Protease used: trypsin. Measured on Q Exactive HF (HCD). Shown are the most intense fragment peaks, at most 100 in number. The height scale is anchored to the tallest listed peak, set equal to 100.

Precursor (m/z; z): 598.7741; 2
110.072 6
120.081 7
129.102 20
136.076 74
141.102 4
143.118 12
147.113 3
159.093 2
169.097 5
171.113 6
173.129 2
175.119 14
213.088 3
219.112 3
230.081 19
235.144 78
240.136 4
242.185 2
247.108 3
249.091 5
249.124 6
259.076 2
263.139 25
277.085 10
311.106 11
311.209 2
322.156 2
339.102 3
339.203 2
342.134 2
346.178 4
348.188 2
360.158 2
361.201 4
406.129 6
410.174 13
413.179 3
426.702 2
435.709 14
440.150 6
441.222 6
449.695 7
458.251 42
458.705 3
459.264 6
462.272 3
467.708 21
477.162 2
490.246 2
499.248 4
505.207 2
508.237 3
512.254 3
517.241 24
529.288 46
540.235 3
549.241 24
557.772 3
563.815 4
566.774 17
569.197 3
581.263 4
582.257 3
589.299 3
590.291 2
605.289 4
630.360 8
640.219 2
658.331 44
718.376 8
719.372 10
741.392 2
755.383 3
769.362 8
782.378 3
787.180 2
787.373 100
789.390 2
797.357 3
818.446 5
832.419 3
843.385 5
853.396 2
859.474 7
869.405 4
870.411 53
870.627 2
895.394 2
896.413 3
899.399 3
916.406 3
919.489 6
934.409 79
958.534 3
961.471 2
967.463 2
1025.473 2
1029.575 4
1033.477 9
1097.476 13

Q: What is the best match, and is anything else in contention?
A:
1) VYM[Oxidation]EEAPWR 99%

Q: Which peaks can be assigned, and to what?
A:
m/z 175.119: y(1)
m/z 361.201: y(2)
m/z 458.251: y(3)
m/z 529.288: y(4)
m/z 658.331: y(5)
m/z 787.373: y(6)
m/z 934.409: y(7)
m/z 467.708: y(7)^2
m/z 1097.476: y(8)
m/z 549.241: y(8)^2
m/z 263.139: b(2)
m/z 410.174: b(3)
m/z 441.222: y(3)-NH3
m/z 769.362: y(6)-H2O
m/z 870.411: y(7)-CH4SO
m/z 916.406: y(7)-H2O
m/z 435.709: y(7)-CH4SO^2
m/z 458.705: y(7)-H2O^2
m/z 1033.477: y(8)-CH4SO
m/z 517.241: y(8)-CH4SO^2
m/z 540.235: y(8)-H2O^2
m/z 346.178: b(3)-CH4SO
m/z 235.144: a(2)
m/z 566.774: parent-CH4SO^2
m/z 141.102: internal AP-CO
m/z 169.097: internal AP
m/z 249.091: internal M[Oxidation]E-CO
m/z 259.076: internal M[Oxidation]E-H2O
m/z 277.085: internal M[Oxidation]E
m/z 311.106: internal YM[Oxidation]
m/z 406.129: internal M[Oxidation]EE
m/z 440.150: internal YM[Oxidation]E
m/z 477.162: internal M[Oxidation]EEA
m/z 136.076: imm Y
m/z 159.093: imm W

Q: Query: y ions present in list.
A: y1, y2, y3, y4, y5, y6, y7 and y8.